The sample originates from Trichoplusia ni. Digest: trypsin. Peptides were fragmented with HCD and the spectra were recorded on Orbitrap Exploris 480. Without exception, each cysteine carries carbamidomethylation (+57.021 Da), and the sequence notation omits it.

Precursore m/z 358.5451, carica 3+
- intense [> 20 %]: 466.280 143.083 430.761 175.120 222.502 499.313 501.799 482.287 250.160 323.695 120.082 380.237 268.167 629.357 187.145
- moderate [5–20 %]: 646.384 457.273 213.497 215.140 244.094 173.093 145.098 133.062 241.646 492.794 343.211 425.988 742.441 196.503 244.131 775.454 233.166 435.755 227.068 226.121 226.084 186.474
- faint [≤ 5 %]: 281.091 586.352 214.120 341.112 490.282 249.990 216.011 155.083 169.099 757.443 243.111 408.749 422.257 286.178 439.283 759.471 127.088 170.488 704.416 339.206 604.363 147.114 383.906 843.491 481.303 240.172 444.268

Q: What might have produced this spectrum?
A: AAATLFPARR
Match confidence: very strong

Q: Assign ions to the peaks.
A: 175.120 y1+, 499.313 y4+, 250.160 y4++, 646.384 y5+, 323.695 y5++, 759.471 y6+, 380.237 y6++, 430.761 y7++, 466.280 y8++, 501.799 y9++, 143.083 b2+, 214.120 b3+, 481.303 y4-H2O+, 482.287 y4-NH3+, 241.646 y4-NH3++, 629.357 y5-NH3+, 742.441 y6-NH3+, 843.491 y7-NH3+, 457.273 y8-H2O++, 492.794 y9-H2O++, 145.098 int(AT-CO), 155.083 int(AT-H2O), 169.099 int(PA), 173.093 int(AT), 187.145 int(TL-CO), 215.140 int(TL), 226.121 int(AAT-H2O), 244.131 int(AAT), 268.167 int(ATL-H2O), 286.178 int(ATL), 120.082 imm F

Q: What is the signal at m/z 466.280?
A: m/z 466.280: y8++, the last 8 residues (ATLFPARR), charge 2+.